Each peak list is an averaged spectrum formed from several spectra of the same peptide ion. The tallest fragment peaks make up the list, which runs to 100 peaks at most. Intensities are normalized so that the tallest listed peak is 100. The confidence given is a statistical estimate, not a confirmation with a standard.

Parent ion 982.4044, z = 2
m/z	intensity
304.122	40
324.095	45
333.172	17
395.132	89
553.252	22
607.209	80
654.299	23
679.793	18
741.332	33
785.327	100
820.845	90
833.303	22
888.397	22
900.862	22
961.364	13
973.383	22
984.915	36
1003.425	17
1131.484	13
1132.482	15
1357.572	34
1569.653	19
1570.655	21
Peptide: YC(cam)APDPEQDFSTGYEGK (confidence 99%)
Molecular formula: C85H118N20O32S
Bond coverage: 11 of 16
Stretches of unproven order: P4-D5, P6-E7, G13-Y14, E15-K17
Assignments:
| m/z | ion |
|---|---|
| 785.327 | y14^2 |
| 820.845 | y15^2 |
| 395.132 | b3 |
| 607.209 | b5 |
| 324.095 | b2 |
| 1357.572 | y12 |
| 741.332 | y7 |
| 654.299 | y6 |
| 833.303 | b7 |
| 888.397 | y8 |
| 553.252 | y5 |
| 973.383 | p-18^2 |
| 900.862 | y16^2 |
| 1570.655 | y14+i |
| 1569.653 | y14 |
| 1003.425 | y9 |
| 333.172 | y3 |
| 1132.482 | y10+i |
| 961.364 | b8 |
| 1131.484 | y10 |

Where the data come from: The sample was obtained from Zea mays. Ion dissociation was performed by CID.